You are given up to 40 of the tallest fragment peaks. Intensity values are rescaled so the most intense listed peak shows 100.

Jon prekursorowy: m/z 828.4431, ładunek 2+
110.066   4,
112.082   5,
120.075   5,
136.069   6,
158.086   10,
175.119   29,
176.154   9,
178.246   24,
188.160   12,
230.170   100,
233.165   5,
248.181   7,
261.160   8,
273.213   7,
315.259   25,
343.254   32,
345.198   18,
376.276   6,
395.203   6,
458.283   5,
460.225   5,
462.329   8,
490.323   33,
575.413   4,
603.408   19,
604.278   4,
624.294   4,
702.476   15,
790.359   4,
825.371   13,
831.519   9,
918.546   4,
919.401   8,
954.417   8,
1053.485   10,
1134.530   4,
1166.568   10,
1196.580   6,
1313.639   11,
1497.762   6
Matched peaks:
m/z 230.170: intact tag
m/z 490.323: b2
m/z 343.254: b1
m/z 175.119: y1
m/z 315.259: a1
m/z 603.408: b3
m/z 702.476: b4
m/z 825.371: y8
m/z 1313.639: y12
m/z 1053.485: y10
m/z 1166.568: y11
m/z 831.519: b5
m/z 261.160: FI internal
m/z 954.417: y9
m/z 462.329: a2
m/z 233.165: FI-28 internal
m/z 575.413: a3
m/z 918.546: b6
m/z 624.294: y6
Best candidate: [+229.1629]-LFIVESNSSSSTR
ID confidence: very high, 99%
Formula: C68[13C]4H119N18[15N]O25
Explained intensity: 68%
Backbone bonds with an ion: 8 of 12
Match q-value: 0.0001
Organism: Homo sapiens

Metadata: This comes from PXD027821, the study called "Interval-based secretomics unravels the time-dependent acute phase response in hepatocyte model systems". Sample: Homo sapiens. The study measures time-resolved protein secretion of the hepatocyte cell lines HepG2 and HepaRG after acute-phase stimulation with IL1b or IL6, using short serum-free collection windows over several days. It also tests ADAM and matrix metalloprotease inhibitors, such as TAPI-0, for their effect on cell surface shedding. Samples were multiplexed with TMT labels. The sample: material: secretome (cell culture supernatant). Peptides were generated by digestion with trypsin. Mass spectrometer: Q Exactive.